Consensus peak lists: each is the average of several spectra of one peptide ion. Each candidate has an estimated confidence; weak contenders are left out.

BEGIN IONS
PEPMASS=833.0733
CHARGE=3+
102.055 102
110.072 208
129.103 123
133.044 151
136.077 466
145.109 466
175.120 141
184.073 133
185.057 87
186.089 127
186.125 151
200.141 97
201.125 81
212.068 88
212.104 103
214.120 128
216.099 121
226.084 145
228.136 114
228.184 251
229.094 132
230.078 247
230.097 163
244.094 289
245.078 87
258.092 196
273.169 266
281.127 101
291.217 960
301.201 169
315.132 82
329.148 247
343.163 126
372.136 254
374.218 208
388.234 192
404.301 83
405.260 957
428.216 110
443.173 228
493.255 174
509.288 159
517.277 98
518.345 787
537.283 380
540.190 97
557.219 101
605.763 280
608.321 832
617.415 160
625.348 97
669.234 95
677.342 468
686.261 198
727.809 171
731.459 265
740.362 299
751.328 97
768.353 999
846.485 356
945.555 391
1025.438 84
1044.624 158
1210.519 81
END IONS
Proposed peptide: [iTRAQ4plex]-QTYAC[Carbamidomethyl]PC[Carbamidomethyl]NANEVVDNVINK[iTRAQ4plex]
Confidence in the match: 99%
Modifications: an iTRAQ 4-plex tag on the N-terminus, carbamidomethylation on C5, carbamidomethylation on C7 and an iTRAQ 4-plex tag on K19 | Elemental formula: C99[13C]6H169N29[15N]2O35S2 | Matched intensity: 79% | Bonds covered: 15 of 18 | Source protein: Dipeptidyl aminopeptidase 1 (DPAP1, Q8IIJ9) | Protein positions: 299-317 | Organism: Plasmodium falciparum | Residues the ladder does not order: P6-C7, N8-A9, N10-E11
Matched peaks:
m/z 291.217: y1
m/z 405.260: y2
m/z 518.345: y3
m/z 617.415: y4
m/z 731.459: y5
m/z 846.485: y6
m/z 945.555: y7
m/z 1044.624: y8
m/z 273.169: b1
m/z 374.218: b2
m/z 537.283: b3
m/z 608.321: b4
m/z 768.353: b5
m/z 1025.438: b7
m/z 1210.519: b9
m/z 388.234: y2-NH3
m/z 751.328: b5-NH3
m/z 509.288: a3
m/z 740.362: a5
m/z 186.089: int. NA
m/z 186.125: int. NV-CO
m/z 200.141: int. IN-CO
m/z 214.120: int. NV
m/z 216.099: int. NE-CO
m/z 226.084: int. NE-H2O
m/z 228.136: int. IN
m/z 230.078: int. DN
m/z 230.097: int. C[Carbamidomethyl]P-CO
m/z 244.094: int. NE
m/z 258.092: int. C[Carbamidomethyl]P
m/z 315.132: int. ANE
m/z 329.148: int. VDN
m/z 343.163: int. NEV
m/z 372.136: int. PC[Carbamidomethyl]N
m/z 428.216: int. VVDN
m/z 443.173: int. PC[Carbamidomethyl]NA
m/z 557.219: int. PC[Carbamidomethyl]NAN
m/z 686.261: int. PC[Carbamidomethyl]NANE
m/z 102.055: E immonium
m/z 133.044: C(cam) immonium
m/z 136.077: Y immonium
m/z 145.109: tag ion

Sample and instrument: Species: Plasmodium falciparum. The peptide ions were fragmented by HCD.